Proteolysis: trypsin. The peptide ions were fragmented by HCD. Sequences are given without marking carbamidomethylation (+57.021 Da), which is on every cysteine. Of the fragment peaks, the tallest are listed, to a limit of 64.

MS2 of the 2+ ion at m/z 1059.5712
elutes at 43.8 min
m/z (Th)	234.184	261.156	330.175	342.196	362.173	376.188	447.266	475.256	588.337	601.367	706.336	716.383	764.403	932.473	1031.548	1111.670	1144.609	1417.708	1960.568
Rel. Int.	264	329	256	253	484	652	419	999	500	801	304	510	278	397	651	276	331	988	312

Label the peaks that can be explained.
ion	m/z
y2	261.156
y6	601.367
y7	716.383
y9	932.473
y10	1031.548
y11	1144.609
y14	1417.708
b3	376.188
b4	475.256
b5	588.337
internal-DFV	362.173

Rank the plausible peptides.
IDFVLIGSEIVTDN(+0.98)GGIINK (secure, 99%)

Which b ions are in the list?
b3, b4 and b5.

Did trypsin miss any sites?
Zero missed sites.

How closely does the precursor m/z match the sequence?
The expected m/z is 1059.5701, making the error +1.1 ppm.

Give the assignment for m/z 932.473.
The identity of the m/z 932.473 peak is y9: the last 9 residues (TDNGGIINK), charge 1+.